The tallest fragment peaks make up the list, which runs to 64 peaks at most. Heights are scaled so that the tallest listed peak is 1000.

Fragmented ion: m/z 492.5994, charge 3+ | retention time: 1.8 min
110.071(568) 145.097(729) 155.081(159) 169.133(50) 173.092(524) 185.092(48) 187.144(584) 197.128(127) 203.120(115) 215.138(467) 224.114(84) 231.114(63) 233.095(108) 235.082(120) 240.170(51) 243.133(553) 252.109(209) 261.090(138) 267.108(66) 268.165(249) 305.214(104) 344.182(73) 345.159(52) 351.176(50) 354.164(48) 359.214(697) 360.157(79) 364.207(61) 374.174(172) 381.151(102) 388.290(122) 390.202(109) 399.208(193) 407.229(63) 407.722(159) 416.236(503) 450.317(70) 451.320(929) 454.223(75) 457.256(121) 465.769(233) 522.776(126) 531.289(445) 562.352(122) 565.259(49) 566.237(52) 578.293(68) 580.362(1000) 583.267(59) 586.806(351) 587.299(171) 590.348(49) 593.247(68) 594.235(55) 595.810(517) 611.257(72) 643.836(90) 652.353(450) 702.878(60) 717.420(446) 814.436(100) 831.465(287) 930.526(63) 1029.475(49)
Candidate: ATLEMVNHEK(+304.21) (0.99)
Chemical formula: C57[13C]7H107N15[15N]2O20S | Calculated mass: 1474.7775 Da | Mass error: -0.7 ppm | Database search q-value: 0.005 | Source protein: Neurofilament medium polypeptide (NEFM, P07197) | Protein positions: 159-168 | Observed mass: 1474.776 Da
Interpreted peaks: {"y1": 451.320, "y2": 580.362, "y3": 717.420, "y3++": 359.214, "y4": 831.465, "y4++": 416.236, "y5": 930.526, "y5++": 465.769, "y6++": 531.289, "y7++": 595.810, "y8++": 652.353, "y9++": 702.878, "b2": 173.092, "y2-H2O": 562.352, "y4-NH3": 814.436, "y4-H2O++": 407.229, "y4-NH3++": 407.722, "y5-NH3++": 457.256, "y6-NH3++": 522.776, "y7-H2O++": 586.806, "y7-NH3++": 587.299, "y8-NH3++": 643.836, "b2-H2O": 155.081, "b3-H2O": 268.165, "a2": 145.097, "int TL-CO": 187.144, "int TL-H2O": 197.128, "int MV-CO": 203.120, "int TL": 215.138, "int NH-CO": 224.114, "int MV": 231.114, "int EM-CO": 233.095, "int LE": 243.133, "int NH": 252.109, "int EM": 261.090, "int HE": 267.108, "int TLE": 344.182, "int MVN": 345.159, "int VNH": 351.176, "int EMV": 360.157, "int LEM": 374.174, "int NHE": 381.151, "Imm-H": 110.071, "whole tag": 305.214}

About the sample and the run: The biological source of the sample is Homo sapiens. Sample conditions: run type: fraction series; material: spinal cord tissue; extract: high-pH reversed-phase peptide fraction; fraction: 49. Protease: trypsin. Fragmentation by HCD; spectra measured on Orbitrap Astral.